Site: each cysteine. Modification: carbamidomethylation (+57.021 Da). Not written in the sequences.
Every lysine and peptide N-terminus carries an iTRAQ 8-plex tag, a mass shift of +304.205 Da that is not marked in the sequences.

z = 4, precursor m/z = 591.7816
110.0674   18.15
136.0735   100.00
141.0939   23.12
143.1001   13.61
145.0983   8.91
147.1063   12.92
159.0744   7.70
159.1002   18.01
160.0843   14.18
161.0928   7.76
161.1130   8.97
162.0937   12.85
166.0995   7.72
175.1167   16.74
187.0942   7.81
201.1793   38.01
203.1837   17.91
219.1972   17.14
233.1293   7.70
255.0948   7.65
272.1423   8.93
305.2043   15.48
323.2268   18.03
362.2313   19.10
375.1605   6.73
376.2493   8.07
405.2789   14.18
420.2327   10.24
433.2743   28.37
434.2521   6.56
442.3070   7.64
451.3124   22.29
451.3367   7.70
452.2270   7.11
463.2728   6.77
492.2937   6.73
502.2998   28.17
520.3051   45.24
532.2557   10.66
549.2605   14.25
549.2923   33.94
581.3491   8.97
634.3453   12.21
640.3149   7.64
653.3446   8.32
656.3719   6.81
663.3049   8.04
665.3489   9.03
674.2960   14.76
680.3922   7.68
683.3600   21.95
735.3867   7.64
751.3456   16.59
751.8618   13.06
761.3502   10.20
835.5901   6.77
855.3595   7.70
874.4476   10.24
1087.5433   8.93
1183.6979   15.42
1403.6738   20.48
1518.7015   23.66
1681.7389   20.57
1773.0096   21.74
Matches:
* GASYYNCRPGAQANPYNR with an M+1 precursor - low
* GASYYN[Deamidated]CRPGAQANPYNR - low
Deamidation and a 13C precursor both add about 1 Da.
From protein: Rapid alkalinization factor (Ahy_A06g027378, A0A445CNG2)
Taxon: Arachis hypogaea
Observed mass: 2363.097 Da (M+1 peak)
Matched peaks (first sequence):
immonium Y	136.07
y1	175.12
b1	362.23
a2	405.28
b2	433.27
y3	452.23
b3-H2O	502.30
b3	520.31
y4-NH3	532.26
b4-H2O	665.35
b4	683.36
y10	1087.54
y12	1403.67

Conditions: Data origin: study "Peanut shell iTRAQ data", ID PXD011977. The specimen is from Arachis hypogaea. Sample conditions: run type: fraction series; material: shell; extract: high-pH reversed-phase peptide fraction; itraq channels: mixed treatment conditions. The proteins had been digested by trypsin. Tandem mass spectra were obtained on TripleTOF 5600.